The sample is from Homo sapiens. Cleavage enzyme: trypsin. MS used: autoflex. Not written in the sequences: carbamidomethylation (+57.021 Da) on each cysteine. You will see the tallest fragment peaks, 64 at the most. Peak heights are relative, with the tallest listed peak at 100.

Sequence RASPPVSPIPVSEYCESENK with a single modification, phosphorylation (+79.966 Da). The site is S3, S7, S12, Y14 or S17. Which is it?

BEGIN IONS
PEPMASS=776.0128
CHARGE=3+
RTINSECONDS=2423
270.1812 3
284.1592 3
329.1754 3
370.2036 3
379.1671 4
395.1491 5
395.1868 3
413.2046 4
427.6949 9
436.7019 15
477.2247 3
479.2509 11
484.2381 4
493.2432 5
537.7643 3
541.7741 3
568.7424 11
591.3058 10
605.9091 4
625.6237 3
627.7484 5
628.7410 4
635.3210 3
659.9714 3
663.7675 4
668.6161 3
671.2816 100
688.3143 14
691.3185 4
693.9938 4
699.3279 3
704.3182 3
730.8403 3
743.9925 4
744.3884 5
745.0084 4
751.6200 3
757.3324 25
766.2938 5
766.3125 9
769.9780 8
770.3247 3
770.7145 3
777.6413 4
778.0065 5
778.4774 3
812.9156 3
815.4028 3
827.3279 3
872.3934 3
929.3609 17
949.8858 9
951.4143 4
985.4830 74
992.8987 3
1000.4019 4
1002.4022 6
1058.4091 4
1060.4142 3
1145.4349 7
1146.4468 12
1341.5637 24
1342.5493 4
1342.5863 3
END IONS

The position is S3, as in RAS[Phospho]PPVSPIPVSEYCESENK. Take b3 at 395.1491 and b6 at 688.3143: this evidence fits S3 and not S7. S3 accounts for y11²⁺ at 671.2816, b9 at 985.4830 and y11 at 1341.5637, which S12 cannot do. The evidence from y11²⁺ at 671.2816, b9 at 985.4830 and y11 at 1341.5637 fits S3 and not Y14.

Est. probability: 98%
Ion assignments: {"284.1592": "internal-PVS", "379.1671": "b7-H2O²⁺", "395.1491": "b3", "427.6949": "b8-H2O²⁺", "436.7019": "b8²⁺", "477.2247": "y4", "484.2381": "b9-H2O²⁺", "493.2432": "b9²⁺", "541.7741": "b10²⁺", "591.3058": "b11²⁺", "671.2816": "y11²⁺", "688.3143": "b6", "757.3324": "b7-H2O", "766.3125": "y6", "872.3934": "b8", "929.3609": "y7", "985.4830": "b9", "1058.4091": "y8", "1145.4349": "y9", "1341.5637": "y11"}